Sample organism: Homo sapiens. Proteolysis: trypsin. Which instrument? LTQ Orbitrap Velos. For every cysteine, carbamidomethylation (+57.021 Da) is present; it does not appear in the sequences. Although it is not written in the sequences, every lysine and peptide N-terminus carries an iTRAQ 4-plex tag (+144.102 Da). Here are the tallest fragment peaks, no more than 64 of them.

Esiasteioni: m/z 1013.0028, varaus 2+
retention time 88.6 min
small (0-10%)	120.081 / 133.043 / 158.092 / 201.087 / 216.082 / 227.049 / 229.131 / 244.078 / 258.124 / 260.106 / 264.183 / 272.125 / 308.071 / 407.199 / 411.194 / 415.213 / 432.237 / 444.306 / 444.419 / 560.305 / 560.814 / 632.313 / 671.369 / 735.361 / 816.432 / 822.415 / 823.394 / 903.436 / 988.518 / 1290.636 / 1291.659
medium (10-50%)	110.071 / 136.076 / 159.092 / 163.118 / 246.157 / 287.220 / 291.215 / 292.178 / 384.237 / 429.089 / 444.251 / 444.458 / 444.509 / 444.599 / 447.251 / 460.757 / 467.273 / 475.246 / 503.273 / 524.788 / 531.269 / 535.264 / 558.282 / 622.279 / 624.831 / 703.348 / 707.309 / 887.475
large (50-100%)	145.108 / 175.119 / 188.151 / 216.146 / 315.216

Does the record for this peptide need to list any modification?
Yes. The peptide carries the following: oxidation on M4.

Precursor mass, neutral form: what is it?
With 1.00728 as the proton mass, (m/z − 1.00728) × 2 = 2023.991 Da.

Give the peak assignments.
y1 +R (175.12), y2 +A (246.16), y3 +W (432.24), y4 +A (503.27), y5 +E (632.31), y6 +A (703.35), y7 +I (816.43), y8 +A (887.48), y9 +T (988.52), y12 +SNT (1290.64), b1 +A (216.15), b2 +V (315.22), b3 +C (475.25), b4 +M(ox) (622.28), b5 +L (735.36), b6 +S (822.42), y1-NH3 (158.09), y2-NH3 (229.13), y3-NH3 (415.21), b4-CH4SO (558.28), b5-CH4SO (671.37), a1 (188.15), a2 (287.22), a3 (447.25), int(AE) (201.09), int(AW) (258.12), int(VC) (260.11), int(AEA) (272.13), int(CM(ox)) (308.07), immonium C(cam) (133.04), immonium W (159.09), tag ion (145.11), y12 iso1 (1291.66)

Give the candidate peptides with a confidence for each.
AVCM(ox)LSNTTAIAEAWAR
Assignment confidence: 99%

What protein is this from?
Tubulin alpha-1A chain (TUBA1A, Q71U36), residues 374 to 390; the same sequence is also encoded elsewhere (other genes: 5).

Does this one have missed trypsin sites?
None.